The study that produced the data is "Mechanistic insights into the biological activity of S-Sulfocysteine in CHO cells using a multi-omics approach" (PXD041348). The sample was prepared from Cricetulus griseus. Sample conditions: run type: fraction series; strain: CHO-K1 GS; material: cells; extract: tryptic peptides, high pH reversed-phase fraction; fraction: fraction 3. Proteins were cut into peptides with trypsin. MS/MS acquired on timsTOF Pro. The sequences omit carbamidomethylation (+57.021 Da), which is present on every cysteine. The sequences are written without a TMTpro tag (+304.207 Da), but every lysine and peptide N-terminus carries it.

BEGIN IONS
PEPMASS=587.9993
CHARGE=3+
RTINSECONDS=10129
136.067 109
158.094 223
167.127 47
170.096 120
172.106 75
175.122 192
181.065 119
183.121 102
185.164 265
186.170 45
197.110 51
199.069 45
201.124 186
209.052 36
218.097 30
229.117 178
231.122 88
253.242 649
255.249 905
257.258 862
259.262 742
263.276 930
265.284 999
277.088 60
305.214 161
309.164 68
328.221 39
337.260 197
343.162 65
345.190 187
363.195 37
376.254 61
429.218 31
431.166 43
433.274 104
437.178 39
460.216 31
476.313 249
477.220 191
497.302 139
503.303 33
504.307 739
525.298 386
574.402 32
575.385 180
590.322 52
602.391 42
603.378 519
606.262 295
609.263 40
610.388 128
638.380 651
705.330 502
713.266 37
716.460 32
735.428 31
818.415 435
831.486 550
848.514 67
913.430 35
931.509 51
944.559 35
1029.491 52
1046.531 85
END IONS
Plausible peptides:
- AGAVLDILVENMGR (prob. 0.99)
PTMs: only the fixed ones
Formula: C70[13C]7H133N19[15N]2O23S
Mass error: -1.1 ppm
Share of listed intensity explained: 34%
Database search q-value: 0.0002
Observed mass: 1760.976 Da
Stretches of unproven order: N11-G13
Ions assigned: 158.09 y1-NH3 | 175.12 y1 | 305.21 cleaved tag | 343.16 int. VEN | 376.25 b1 | 433.27 b2 | 476.31 a3 | 477.22 y4 | 504.31 b3 | 575.39 a4 | 603.38 b4 | 606.26 y5 | 705.33 y6 | 716.46 b5 | 818.42 y7 | 831.49 b6 | 931.51 y8 | 944.56 b7 | 1029.49 y9-NH3 | 1046.53 y9